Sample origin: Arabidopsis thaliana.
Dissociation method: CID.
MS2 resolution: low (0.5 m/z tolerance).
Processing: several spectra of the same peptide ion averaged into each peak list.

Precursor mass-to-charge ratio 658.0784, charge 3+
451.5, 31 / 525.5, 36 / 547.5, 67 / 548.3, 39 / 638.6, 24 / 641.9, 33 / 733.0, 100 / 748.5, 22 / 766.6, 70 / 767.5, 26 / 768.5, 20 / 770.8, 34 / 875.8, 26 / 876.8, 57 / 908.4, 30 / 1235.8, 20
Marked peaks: y1 +K[iTRAQ8plex] at 451.5, y4 +EEG at 766.6, y9 at 1235.8, b5(2+) at 547.5, b8(2+) +LEE at 733.0, y4-H2O at 748.5, b3-H2O at 875.8, y4 13C at 767.5
Best hit: [iTRAQ8plex]-K[iTRAQ8plex]GVVTLEEGK[iTRAQ8plex] - confident
Mods: an iTRAQ 8-plex tag on the N-terminus, an iTRAQ 8-plex tag on K1 and an iTRAQ 8-plex tag on K10
Matched intensity: 57%
Order not fixed by the main ion series: G2-T5